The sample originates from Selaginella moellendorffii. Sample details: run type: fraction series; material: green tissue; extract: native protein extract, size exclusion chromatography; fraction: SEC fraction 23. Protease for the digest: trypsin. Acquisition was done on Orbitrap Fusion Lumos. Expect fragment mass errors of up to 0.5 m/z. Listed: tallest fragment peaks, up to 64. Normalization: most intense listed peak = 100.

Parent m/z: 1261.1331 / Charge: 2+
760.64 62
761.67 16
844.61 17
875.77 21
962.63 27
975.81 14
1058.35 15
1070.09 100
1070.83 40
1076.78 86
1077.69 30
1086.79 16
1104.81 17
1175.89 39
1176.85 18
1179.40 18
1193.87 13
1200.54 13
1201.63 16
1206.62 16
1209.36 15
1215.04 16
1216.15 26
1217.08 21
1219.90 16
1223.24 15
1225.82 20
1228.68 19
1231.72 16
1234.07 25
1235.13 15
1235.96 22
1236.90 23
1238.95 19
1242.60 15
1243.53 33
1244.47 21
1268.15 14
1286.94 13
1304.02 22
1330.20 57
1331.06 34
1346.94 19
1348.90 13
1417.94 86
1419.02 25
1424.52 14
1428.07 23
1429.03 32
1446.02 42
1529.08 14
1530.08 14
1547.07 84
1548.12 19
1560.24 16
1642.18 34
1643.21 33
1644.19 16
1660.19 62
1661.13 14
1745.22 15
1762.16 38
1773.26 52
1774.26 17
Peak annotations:
760.64  y_6
875.77  y_7
962.63  y_8
1076.78  y_9
1175.89  y_10
1304.02  y_11
1417.94  y_12
1547.07  y_13
1660.19  y_14
1773.26  y_15
1058.35  y_19++
975.81  b_9
1104.81  b_10
1346.94  b_12
1446.02  b_13
1762.16  b_16
1286.94  y_11-NH3
1529.08  y_13-H2O
844.61  b_8-H2O
1086.79  b_10-H2O
1428.07  b_13-H2O
761.67  y_6 isotope
1077.69  y_9 isotope
1176.85  y_10 isotope
1419.02  y_12 isotope
1530.08  y_13-H2O isotope
1548.12  y_13 isotope
1661.13  y_14 isotope
1774.26  y_15 isotope
Match: ENYVGSVLLENQVNSDPIQQFK
Conf.: 0.99
Calculated mass: 2520.2496 Da
Measured neutral mass: 2520.252 Da
Residues whose order the peaks leave open: E1-Y3, V4-V7, P17-K22